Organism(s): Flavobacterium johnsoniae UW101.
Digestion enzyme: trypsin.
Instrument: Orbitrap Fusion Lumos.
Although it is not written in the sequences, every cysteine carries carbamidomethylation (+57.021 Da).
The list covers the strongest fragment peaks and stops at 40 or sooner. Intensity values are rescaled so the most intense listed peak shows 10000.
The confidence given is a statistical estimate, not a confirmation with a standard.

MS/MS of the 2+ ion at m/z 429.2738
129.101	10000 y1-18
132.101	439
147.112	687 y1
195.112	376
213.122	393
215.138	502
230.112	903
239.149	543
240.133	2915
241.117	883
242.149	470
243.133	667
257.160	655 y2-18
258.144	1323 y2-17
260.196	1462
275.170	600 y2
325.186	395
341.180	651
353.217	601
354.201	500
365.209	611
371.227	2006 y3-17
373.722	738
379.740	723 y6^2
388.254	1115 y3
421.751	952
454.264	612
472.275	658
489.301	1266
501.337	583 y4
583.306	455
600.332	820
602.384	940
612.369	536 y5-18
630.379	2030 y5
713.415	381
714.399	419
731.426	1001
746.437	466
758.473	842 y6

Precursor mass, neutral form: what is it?
By the relation M = (m/z − 1.00728) × 2, M is 856.533 Da.

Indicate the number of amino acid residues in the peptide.
It has 7 residues.

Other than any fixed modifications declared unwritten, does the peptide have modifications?
Modifications to report: none.

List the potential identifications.
* VKEILQK (99%)
Looks chimeric with: KEITQKL (2+, m/z 430.26): y1 132.101, y2 260.196, b4 472.275, y4 489.301, b5 600.332, y5 602.384, y6 731.426